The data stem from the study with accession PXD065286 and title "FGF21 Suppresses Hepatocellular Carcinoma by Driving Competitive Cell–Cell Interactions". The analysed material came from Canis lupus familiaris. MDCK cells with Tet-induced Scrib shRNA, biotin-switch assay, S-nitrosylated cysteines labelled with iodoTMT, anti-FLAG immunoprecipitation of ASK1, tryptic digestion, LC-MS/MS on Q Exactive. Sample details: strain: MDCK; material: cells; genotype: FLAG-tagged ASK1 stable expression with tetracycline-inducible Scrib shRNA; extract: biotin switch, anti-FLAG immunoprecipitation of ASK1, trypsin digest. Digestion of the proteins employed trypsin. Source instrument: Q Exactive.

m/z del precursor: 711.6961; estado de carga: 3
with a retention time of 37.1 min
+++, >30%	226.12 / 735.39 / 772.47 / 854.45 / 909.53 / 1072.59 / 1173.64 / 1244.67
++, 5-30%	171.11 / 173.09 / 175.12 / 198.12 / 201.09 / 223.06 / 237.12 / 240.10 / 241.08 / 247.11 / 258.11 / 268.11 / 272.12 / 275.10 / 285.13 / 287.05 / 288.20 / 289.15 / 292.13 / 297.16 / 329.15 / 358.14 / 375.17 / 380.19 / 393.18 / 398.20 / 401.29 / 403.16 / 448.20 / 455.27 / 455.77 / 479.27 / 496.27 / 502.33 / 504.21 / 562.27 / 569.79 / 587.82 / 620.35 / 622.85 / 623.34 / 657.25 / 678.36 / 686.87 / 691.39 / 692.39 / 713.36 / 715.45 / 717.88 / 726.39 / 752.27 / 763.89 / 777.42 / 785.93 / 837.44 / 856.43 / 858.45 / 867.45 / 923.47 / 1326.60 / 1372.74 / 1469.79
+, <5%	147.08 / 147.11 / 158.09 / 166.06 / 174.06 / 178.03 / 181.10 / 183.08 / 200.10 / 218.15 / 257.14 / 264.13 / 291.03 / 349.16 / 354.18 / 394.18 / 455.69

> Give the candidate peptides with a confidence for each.
AAEQYTPQATYHGNVTLLR [confident]

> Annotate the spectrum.
175.12 -> y1, 288.20 -> y2, 401.29 -> y3, 502.33 -> y4, 715.45 -> y6, 772.47 -> y7, 909.53 -> y8, 455.27 -> y8^2, 1072.59 -> y9, 1173.64 -> y10, 1244.67 -> y11, 622.85 -> y11^2, 1372.74 -> y12, 686.87 -> y12^2, 1469.79 -> y13, 735.39 -> y13^2, 785.93 -> y14^2, 867.45 -> y15^2, 272.12 -> b3, 158.09 -> y1-17, 678.36 -> y12-17^2, 726.39 -> y13-18^2, 777.42 -> y14-17^2, 858.45 -> y15-18^2, 173.09 -> int AT, 183.08 -> int AE-18, 198.12 -> int PQ-28, 200.10 -> int QA, 201.09 -> int AE, 226.12 -> int PQ, 240.10 -> int EQ-18, 258.11 -> int EQ, 264.13 -> int QY-28, 292.13 -> int QY, 297.16 -> int PQA, 329.15 -> int AEQ, 375.17 -> int QYT-18, 393.18 -> int QYT, 398.20 -> int TPQA

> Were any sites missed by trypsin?
No.

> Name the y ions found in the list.
y1, y2, y3, y4, y6, y7, y8, y9, y10, y11, y12, y13, y14 and y15.

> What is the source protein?
Fatty acid synthase (A0A8C0RN63), residues 2643 to 2661; it is shared, with other genes numbering 3.